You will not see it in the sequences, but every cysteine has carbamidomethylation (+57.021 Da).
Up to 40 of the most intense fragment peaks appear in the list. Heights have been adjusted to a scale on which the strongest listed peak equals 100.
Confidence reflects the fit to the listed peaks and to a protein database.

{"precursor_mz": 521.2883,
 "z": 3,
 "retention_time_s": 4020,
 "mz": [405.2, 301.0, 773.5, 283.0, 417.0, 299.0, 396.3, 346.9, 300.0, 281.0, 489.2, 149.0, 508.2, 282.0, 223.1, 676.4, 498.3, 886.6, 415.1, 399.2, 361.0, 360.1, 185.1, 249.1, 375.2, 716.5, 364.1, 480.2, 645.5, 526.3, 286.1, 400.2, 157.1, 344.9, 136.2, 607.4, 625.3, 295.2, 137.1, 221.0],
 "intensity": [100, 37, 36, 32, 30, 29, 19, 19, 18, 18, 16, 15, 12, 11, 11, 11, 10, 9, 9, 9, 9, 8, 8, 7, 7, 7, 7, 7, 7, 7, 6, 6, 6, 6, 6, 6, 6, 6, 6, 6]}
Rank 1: LYSPSQIGAFVLMK[Label:13C(6)15N(2)] (confidence 0.99)
Precursor mass error: -2.2 ppm
Bonds covered: 9 of 13
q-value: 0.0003
Species: Homo sapiens
Observed mass: 1560.843 Da
Order not shown by the fragments: L1-S3, P4-S5, M13-K14
Assigned peaks: 773.5 -> y7, 508.2 -> y9^2, 676.4 -> b6, 498.3 -> y4, 886.6 -> y8, 399.2 -> y3, 249.1 -> a2, 716.5 -> y6, 364.1 -> b3, 645.5 -> y5, 286.1 -> y2, 136.2 -> immonium Y

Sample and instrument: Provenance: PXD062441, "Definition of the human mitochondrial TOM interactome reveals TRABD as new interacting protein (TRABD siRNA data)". Species: Homo sapiens. Conditions of this sample: strain: HEK293 Flp-In T-REx; material: whole cell lysate; medium: SILAC DMEM high glucose with 10% dialyzed FBS; time: 72 h after siRNA transfection; silac mix: TRABD siRNA versus non-targeting siRNA. The sample was digested using trypsin. Fragmentation was carried out by HCD, with Orbitrap Ascend as the instrument. Fragment masses are of low resolution, good to about 0.5 m/z.